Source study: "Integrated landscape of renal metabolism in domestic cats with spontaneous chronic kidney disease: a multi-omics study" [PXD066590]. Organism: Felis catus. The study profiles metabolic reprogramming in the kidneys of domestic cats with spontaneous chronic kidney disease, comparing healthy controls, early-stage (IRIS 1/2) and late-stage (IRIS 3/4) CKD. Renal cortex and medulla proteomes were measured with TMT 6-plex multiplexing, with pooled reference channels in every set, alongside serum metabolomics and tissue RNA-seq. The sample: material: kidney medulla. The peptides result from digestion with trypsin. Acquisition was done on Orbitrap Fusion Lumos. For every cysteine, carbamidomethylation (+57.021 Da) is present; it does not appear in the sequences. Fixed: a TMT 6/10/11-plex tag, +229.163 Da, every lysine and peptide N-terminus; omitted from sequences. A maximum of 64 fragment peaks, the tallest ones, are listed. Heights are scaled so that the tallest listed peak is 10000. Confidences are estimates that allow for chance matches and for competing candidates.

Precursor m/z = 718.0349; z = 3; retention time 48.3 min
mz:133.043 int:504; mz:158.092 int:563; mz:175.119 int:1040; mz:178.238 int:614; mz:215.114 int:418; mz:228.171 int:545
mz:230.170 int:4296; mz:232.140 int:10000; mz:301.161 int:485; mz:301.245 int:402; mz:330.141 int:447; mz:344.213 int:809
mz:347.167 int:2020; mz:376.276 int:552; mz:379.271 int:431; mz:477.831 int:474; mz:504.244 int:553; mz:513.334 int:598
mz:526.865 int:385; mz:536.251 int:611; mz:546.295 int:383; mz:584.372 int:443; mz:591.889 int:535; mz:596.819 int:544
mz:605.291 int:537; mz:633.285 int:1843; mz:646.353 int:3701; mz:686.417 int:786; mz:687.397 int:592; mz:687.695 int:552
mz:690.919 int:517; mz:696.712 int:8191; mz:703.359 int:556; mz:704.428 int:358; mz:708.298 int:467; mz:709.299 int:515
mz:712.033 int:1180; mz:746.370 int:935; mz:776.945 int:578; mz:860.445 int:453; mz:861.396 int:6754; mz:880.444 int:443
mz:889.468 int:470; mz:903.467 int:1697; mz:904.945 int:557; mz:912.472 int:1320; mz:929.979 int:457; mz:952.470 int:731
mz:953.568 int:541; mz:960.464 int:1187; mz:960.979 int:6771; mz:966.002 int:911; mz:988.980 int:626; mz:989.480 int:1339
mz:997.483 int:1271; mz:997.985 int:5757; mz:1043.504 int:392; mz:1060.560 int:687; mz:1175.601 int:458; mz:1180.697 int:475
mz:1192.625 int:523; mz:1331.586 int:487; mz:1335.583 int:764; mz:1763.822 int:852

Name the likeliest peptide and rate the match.
  NCELDVTCNIKN(deam)GR	confident

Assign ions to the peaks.
175.12 y1 | 232.14 y2 | 347.17 y3 | 704.43 y4 | 546.30 y7²⁺ | 1192.63 y8 | 596.82 y8²⁺ | 646.35 y9²⁺ | 904.95 y13²⁺ | 344.21 b1 | 504.24 b2 | 633.29 b3 | 746.37 b4 | 861.40 b5 | 960.46 b6 | 1335.58 b9 | 903.47 b11²⁺ | 960.98 b12²⁺ | 158.09 y1-NH3 | 215.11 y2-NH3 | 330.14 y3-NH3 | 686.42 y4-H2O | 687.40 y4-NH3 | 1175.60 y8-NH3 | 1043.50 b7-H2O | 952.47 b12-NH3²⁺ | 605.29 a3 | 712.03 p-H2O³⁺ | 133.04 imm C(cam) | 230.17 intact tag

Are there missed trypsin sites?
The count is 1, after K11.

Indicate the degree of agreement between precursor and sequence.
That is an error of +0.5 ppm, since the calculated m/z is 718.0345.

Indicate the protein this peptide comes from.
Coagulation factor IX (F9, Q6SA95), residues 127 to 140.